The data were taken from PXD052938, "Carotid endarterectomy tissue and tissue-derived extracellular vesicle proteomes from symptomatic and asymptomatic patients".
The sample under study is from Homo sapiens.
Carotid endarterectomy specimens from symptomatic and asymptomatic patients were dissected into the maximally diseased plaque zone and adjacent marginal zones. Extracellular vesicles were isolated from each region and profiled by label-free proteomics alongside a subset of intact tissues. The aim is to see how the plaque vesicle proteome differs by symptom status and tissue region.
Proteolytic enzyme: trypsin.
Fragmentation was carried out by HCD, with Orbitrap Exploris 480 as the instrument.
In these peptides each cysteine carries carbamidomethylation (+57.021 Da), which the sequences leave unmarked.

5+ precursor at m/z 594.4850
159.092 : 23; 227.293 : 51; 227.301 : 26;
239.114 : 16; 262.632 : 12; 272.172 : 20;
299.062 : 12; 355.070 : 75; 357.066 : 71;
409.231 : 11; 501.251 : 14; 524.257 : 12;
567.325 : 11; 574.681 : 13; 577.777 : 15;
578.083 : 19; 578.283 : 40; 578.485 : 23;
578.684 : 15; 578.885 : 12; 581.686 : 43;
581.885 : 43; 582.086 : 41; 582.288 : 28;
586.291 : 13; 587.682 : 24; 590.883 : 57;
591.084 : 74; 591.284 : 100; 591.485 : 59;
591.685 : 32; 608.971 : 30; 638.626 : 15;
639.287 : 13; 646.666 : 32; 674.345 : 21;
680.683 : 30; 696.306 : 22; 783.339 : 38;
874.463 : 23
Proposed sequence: HTVDQTRPGAFERETVITM[Oxidation]SGDDHPR
Estimated probability: 0.90
Monoisotopic mass: 2967.3893 Da
Explained intensity: 56%
Bond coverage: 9 of 25
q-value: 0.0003
Source protein: Prolow-density lipoprotein receptor-related protein 1 (LRP1, Q07954)
Residues: 2310-2335
Taxon: Homo sapiens
Neutral mass: 2967.389 Da
Peak assignments: {"y2": 272.172, "y3": 409.231, "y4": 524.257, "y4^2": 262.632, "y5": 639.287, "y6": 696.306, "y7": 783.339, "b2": 239.114, "b16^3": 608.971, "b17^3": 646.666, "prec-CH4SO^5": 581.686, "prec-H2O^5": 590.883, "prec-NH3^5": 591.084, "prec-CH4SO^5 iso1": 581.885, "prec-CH4SO^5 iso2": 582.086, "prec-CH4SO^5 iso3": 582.288, "prec-NH3^5 iso1": 591.284, "prec-NH3^5 iso2": 591.485, "prec-NH3^5 iso3": 591.685}